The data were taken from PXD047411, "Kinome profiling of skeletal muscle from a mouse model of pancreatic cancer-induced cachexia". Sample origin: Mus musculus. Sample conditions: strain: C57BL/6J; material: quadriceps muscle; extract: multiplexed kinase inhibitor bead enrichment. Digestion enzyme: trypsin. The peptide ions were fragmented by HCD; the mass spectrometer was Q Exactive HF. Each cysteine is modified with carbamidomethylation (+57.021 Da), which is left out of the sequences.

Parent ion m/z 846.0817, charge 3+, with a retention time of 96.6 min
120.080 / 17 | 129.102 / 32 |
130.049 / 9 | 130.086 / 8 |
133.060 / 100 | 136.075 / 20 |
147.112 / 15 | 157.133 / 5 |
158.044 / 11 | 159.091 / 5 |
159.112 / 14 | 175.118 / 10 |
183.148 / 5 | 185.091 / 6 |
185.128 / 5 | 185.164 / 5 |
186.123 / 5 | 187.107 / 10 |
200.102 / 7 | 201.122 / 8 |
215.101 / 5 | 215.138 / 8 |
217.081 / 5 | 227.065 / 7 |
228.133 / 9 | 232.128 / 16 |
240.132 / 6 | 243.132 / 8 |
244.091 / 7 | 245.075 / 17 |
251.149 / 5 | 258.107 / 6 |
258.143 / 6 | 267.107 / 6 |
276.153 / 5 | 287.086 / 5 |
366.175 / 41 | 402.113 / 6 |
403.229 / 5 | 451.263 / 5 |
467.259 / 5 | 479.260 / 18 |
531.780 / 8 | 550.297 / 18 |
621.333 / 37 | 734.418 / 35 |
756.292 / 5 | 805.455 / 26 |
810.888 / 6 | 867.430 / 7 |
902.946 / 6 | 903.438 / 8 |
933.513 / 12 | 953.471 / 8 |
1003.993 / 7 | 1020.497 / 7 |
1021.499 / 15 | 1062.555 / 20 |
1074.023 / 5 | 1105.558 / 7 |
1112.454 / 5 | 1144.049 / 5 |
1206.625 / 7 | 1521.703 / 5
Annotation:
* 133.06 = y1 +N
* 232.13 = y2 +V
* 366.18 = b3 +VEH
* 479.26 = b4 +I
* 240.13 = b4++
* 550.30 = b5 +A
* 621.33 = b6 +A
* 734.42 = b7 +L
* 805.46 = b8 +A
* 403.23 = b8++
* 933.51 = b9 +Q
* 467.26 = b9++
* 1062.56 = b10 +E
* 531.78 = b10++
* 1074.02 = b19++
* 215.10 = y2-NH3
* 1144.05 = b21-H2O++
* 201.12 = a2
* 451.26 = a4
* 157.13 = int(IA-CO)
* 159.11 = int(SV-CO)
* 185.13 = int(IA)
* 187.11 = int(SV)
* 200.10 = int(AQ)
* 215.14 = int(EL-CO)
* 228.13 = int(LN)
* 243.13 = int(EL)
* 244.09 = int(NE)
* 251.15 = int(HI)
* 258.11 = int(QE)
* 258.14 = int(ASV)
* 267.11 = int(EH)
* 136.08 = immonium Y
Best candidate: VEHIAALAQELNELDYHEAASVN
How sure: 0.99
Lower-ranked matches: none found
Modified residues: none
Formula: C110H170N30O39
Calculated mass: 2535.2241 Da
Cleavages seen: 11 of 22
Taxon: Mus musculus
Stretches of unproven order: V1-H3, L11-A19, A20-S21